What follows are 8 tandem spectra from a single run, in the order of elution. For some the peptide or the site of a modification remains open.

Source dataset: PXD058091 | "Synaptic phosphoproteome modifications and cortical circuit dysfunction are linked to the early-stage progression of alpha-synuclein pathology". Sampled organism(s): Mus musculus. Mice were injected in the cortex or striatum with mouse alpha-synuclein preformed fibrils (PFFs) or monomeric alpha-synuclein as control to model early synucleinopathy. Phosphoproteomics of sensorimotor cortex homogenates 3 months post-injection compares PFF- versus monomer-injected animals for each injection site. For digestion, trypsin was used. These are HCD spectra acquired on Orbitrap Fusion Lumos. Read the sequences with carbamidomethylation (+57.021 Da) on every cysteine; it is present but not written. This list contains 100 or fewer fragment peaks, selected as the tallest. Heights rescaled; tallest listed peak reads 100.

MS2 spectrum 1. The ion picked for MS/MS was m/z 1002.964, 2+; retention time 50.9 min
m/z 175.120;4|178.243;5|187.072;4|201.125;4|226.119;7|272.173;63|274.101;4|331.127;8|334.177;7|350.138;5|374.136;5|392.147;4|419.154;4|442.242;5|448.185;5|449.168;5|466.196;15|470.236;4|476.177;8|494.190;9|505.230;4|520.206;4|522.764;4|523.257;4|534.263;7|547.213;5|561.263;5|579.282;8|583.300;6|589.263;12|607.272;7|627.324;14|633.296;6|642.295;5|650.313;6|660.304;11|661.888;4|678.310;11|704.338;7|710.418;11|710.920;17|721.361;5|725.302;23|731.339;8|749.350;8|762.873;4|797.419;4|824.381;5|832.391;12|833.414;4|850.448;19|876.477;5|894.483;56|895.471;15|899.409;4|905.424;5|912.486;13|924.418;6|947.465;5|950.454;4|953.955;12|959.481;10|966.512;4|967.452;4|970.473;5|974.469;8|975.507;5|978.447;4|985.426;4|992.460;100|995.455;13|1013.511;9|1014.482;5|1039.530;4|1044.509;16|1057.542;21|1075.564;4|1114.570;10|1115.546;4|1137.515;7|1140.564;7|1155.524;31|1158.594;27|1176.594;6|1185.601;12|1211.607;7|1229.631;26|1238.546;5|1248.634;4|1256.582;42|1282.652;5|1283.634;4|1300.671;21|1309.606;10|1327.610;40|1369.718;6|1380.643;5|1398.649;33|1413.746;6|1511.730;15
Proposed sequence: GSEGYLAATYPAVGQTS[Phospho]PR, probability 95%
Cleavages seen: 11 of 18; Organism: Mus musculus
Marked peaks:
- y9, 992.460
- y2, 272.173
- y9-H3PO4, 894.483
- y11, 1256.582
- y12, 1327.610
- y13, 1398.649
- y10, 1155.524
- y11-H3PO4, 1158.594
- y12-H3PO4, 1229.631
- y6, 725.302
- y13-H3PO4, 1300.671
- y10-H3PO4, 1057.542
- a5, 466.196
- y14, 1511.730
- y6-H3PO4, 627.324
- b10-H2O, 995.455
- b9-H2O, 832.391
- b6-H2O, 589.263
- b7, 678.310
- b7-H2O, 660.304
- y12-H2O, 1309.606
- b5, 494.190
- b5-H2O, 476.177
- b8-H2O, 731.339
- a6, 579.282
- b8, 749.350
- b4, 331.127
- b6, 607.272
- int GYL, 334.177
- y10-H2O, 1137.515
- a7, 650.313
- y14-H3PO4, 1413.746
- y4-H3PO4, 442.242
- y13-H2O, 1380.643
- int EGY, 350.138
- y1, 175.120
- b3, 274.101
- int EG, 187.072

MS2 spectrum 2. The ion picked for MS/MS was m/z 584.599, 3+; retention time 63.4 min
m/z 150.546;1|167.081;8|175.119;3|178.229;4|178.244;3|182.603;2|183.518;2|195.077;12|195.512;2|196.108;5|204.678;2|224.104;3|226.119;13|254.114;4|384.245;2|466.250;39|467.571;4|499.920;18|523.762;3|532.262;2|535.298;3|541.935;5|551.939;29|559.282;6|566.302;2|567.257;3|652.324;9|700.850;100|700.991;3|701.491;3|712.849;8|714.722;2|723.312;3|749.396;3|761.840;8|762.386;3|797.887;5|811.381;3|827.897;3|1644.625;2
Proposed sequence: SS[Phospho]PPWADWGPRPYR, probability 65% / S[Phospho]SPPWADWGPRPYR, probability 25%
The peaks do not settle the modification site.
Organism: Mus musculus
Marked peaks for the first candidate:
- y11^2, 700.850
- y7^2, 466.250
- precursor-H3PO4^3, 551.939
- y12^3, 499.920
- y10^2, 652.324
- y9^2, 559.282
- y11^3, 467.571
- b3-H3PO4, 254.114
- y1, 175.119
- y8^2, 523.762
- b7-H3PO4, 723.312
- int PPWAD, 567.257

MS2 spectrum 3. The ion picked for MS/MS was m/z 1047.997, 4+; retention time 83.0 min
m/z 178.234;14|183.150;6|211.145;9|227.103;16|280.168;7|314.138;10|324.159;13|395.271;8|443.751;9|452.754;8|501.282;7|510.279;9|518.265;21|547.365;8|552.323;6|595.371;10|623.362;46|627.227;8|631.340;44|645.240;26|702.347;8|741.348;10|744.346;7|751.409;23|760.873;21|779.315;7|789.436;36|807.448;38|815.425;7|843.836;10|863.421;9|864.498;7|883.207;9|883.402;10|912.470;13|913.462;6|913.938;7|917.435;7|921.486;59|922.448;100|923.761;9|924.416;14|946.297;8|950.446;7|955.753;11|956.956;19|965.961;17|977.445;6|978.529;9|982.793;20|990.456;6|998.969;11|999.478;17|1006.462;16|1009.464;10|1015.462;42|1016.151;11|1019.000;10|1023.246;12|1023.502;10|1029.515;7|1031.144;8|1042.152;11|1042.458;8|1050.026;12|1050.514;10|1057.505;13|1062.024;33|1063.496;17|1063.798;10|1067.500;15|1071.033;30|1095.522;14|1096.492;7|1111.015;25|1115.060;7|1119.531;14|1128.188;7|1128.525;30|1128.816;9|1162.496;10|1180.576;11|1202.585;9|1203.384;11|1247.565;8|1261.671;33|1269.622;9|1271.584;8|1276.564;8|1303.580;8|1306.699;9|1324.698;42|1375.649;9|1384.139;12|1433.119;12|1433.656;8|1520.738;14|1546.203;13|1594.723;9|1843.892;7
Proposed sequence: APMPLLPSPPPPEPESSEDPIS[Phospho]PPEPQDLSSSICKEEK, probability 90%
Cleavages seen: 12 of 37; Organism: Mus musculus
Marked peaks:
- y16^2, 922.448
- b6, 623.362
- b13, 1324.698
- b8, 807.448
- b8-H2O, 789.436
- y19-H3PO4^2, 1062.024
- int PESSED, 645.240
- y19^2, 1111.015
- int PPPPE, 518.265
- y13^2, 760.873
- y17-H3PO4^2, 956.956
- y9, 1067.500
- y20-H3PO4^2, 1119.531
- y13, 1520.738
- y27^2, 1546.203
- int PPE, 324.159
- y25^2, 1433.119
- y25-H3PO4^2, 1384.139
- y10, 1180.576
- y25^3, 955.753
- int PES, 314.138
- precursor-H3PO4^4, 1023.502
- a6, 595.371
- y28^2, 1594.723
- b5, 510.279
- b13-H2O, 1306.699
- y22^2, 1276.564
- y16, 1843.892
- y16-NH3^2, 913.938
- y30^3, 1128.188
- int PMPLL, 552.323

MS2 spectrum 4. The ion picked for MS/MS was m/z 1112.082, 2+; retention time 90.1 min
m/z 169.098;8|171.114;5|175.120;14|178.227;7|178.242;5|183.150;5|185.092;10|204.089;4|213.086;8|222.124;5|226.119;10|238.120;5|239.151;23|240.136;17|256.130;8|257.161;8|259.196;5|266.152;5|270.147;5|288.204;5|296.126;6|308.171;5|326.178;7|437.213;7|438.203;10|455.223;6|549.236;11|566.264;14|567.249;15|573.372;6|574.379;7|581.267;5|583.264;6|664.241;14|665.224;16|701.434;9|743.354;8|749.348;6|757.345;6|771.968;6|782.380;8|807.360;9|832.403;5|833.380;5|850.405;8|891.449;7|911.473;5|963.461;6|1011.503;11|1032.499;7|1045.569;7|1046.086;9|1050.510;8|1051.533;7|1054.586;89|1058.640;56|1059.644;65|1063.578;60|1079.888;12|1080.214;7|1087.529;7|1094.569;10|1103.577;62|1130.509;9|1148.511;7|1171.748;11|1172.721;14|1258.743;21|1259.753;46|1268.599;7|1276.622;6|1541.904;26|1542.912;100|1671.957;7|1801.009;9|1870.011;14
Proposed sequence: QKS[Phospho]EEPSVSLPFLQTALLR, probability 99%
Cleavages seen: 8 of 18; Organism: Mus musculus
Marked peaks:
- y9 13C, 1059.644
- precursor-NH3^2, 1103.577
- y9, 1058.640
- y14, 1541.904
- b2-H2O, 239.151
- y11, 1258.743
- b2-NH3, 240.136
- b5-NH3, 665.224
- y1, 175.120
- b5-H2O, 664.241
- y6, 701.434
- b2, 257.161
- b3-H3PO4, 326.178
- b10^2, 583.264
- y5, 573.372
- b4-H3PO4, 455.223
- y2, 288.204

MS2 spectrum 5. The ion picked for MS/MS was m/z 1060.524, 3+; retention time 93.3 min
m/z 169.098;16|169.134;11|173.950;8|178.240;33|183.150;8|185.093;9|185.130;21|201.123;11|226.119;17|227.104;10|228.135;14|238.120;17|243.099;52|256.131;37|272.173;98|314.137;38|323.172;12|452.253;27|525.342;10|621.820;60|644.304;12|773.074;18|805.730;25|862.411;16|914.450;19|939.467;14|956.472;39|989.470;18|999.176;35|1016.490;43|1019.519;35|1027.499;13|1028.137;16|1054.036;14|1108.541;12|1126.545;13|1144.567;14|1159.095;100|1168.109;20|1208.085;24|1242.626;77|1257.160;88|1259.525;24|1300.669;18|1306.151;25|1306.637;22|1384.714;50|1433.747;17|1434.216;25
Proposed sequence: [Acetyl]-AEAPASPVPLS[Phospho]PLEVELDPEFEPQSRPR, probability 90%
Cleavages seen: 8 of 27; Organism: Mus musculus
Marked peaks:
- y20-H3PO4^2, 1159.095
- y2, 272.173
- y22-H3PO4^2, 1257.160
- y10, 1242.626
- y10^2, 621.820
- b2, 243.099
- y25-H3PO4^2, 1384.714
- b3, 314.137
- int PAS, 256.131
- y17^2, 1019.519
- int PASPV, 452.253
- y22^2, 1306.151
- y20^2, 1208.085
- y15^2, 914.450
- y23-H3PO4^2, 1300.669
- int PQ, 226.119
- int PAS-H2O, 238.120
- int AP, 169.098
- y18-H3PO4^2, 1054.036
- int PE, 227.104
- int SP, 185.093

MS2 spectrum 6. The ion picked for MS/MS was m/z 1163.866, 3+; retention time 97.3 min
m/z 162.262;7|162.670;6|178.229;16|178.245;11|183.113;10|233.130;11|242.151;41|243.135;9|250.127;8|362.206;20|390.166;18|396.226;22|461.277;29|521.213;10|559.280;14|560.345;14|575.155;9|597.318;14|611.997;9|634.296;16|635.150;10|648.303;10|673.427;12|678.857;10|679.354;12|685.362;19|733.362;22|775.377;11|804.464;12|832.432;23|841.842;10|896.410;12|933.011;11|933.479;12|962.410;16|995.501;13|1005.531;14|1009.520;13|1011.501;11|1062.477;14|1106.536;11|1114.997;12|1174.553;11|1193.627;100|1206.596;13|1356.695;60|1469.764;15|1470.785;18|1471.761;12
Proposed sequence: LQSTEFS[Phospho]PSGSEAGS[Phospho]PGLQIYPYEMLVVTNK, probability 45% / LQSTEFS[Phospho]PS[Phospho]GSEAGSPGLQIYPYEMLVVTNK, probability 10% / LQSTEFS[Phospho]PSGS[Phospho]EAGSPGLQIYPYEMLVVTNK, probability 10% / LQSTEFSPS[Phospho]GSEAGS[Phospho]PGLQIYPYEMLVVTNK, probability 5%
The peaks do not settle the modification site.
Marked peaks for the first candidate:
- y10, 1193.627
- y11, 1356.695
- b2, 242.151
- y4, 461.277
- int PGLQ, 396.226
- int PYEMLV, 733.362
- y3, 362.206
- int PYE, 390.166
- int PYEML, 634.296
- y12, 1469.764
- b5, 559.280
- y10^2, 597.318
- y5, 560.345
- y6, 673.427
- y11^2 13C, 679.354
- y7, 804.464
- y16^2, 933.011
- b7-H3PO4, 775.377
- y11^2, 678.857
- int PYEM, 521.213

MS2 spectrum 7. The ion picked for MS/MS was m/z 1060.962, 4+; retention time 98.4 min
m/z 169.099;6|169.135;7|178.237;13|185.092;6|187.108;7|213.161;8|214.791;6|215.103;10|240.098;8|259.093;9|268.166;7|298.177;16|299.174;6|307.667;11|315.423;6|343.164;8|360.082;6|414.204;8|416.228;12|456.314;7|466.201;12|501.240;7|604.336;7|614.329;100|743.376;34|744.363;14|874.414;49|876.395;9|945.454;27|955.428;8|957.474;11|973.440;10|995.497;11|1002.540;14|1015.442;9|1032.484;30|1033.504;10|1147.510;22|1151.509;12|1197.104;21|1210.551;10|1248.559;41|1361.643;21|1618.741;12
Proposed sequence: DVAGASW[Oxidation]GNVS[Phospho]GEEEEEEDGPAVLVEQLTDSAMEPTGPSR, probability 90%
Cleavages seen: 15 of 39; Organism: Mus musculus
Marked peaks:
- y6, 614.329
- y8, 874.414
- y12, 1248.559
- y7, 743.376
- y10, 1032.484
- y9, 945.454
- y11, 1147.510
- y13, 1361.643
- y4, 416.228
- y15, 1618.741
- y6^2, 307.667
- b2, 215.103
- b10, 973.440
- int EE, 259.093
- int VL, 213.161
- b10-H2O, 955.428
- b5, 414.204
- b4, 343.164
- b6, 501.240
- a2, 187.108
- int PAV, 268.166
- int VAGA, 299.174
- int PS, 185.092
- int PA, 169.099

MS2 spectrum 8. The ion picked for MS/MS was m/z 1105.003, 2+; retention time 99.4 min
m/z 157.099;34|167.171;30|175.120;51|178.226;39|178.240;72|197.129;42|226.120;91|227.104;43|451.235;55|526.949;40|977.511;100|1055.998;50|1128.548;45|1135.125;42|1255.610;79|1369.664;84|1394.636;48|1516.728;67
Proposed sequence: SNIS[Phospho]PNFNFMGQLLDFER, probability 70% / S[Phospho]NISPNFNFMGQLLDFER, probability 20%
The peaks do not settle the modification site.
Marked peaks for the first candidate:
- y8, 977.511
- y11, 1369.664
- y10, 1255.610
- y12, 1516.728
- y3, 451.235
- y1, 175.120
- precursor-H3PO4^2, 1055.998